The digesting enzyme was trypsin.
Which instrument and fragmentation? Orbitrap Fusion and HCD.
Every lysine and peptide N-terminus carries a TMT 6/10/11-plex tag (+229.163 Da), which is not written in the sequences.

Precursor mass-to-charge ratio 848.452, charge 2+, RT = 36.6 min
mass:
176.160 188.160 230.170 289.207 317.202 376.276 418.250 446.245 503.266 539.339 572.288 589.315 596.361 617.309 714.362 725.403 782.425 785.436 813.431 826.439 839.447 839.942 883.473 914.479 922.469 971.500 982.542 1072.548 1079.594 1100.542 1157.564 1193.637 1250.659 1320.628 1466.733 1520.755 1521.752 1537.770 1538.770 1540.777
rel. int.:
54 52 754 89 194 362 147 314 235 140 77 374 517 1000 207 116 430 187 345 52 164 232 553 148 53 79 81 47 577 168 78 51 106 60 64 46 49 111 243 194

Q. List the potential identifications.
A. SEGNPVTGEGYK (prob. 99%)

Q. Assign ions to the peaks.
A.
intact tag	230.170
a1	289.207
b1	317.202
y1	376.276
a2	418.250
b2	446.245
b3	503.266
y2	539.339
a4	589.315
y3	596.361
b4	617.309
b5	714.362
y4	725.403
y5	782.425
a6	785.436
b6	813.431
p-H2O^2+	839.447
p-NH3^2+	839.942
y6	883.473
b7	914.479
b8	971.500
y7	982.542
a9	1072.548
y8	1079.594
b9	1100.542
b10	1157.564
y9	1193.637
y10	1250.659
b11	1320.628

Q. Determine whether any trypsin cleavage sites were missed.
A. Count: 0.

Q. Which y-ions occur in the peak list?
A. y1, y2, y3, y4, y5, y6, y7, y8, y9 and y10.

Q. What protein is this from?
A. Microtubule-associated protein Jupiter (Jupiter, Q9I7K0), residues 162 to 173 (shared; other genes: 1).

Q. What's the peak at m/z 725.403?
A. That's y4 at m/z 725.403, in other words the last 4 residues (EGYK), charge 1+.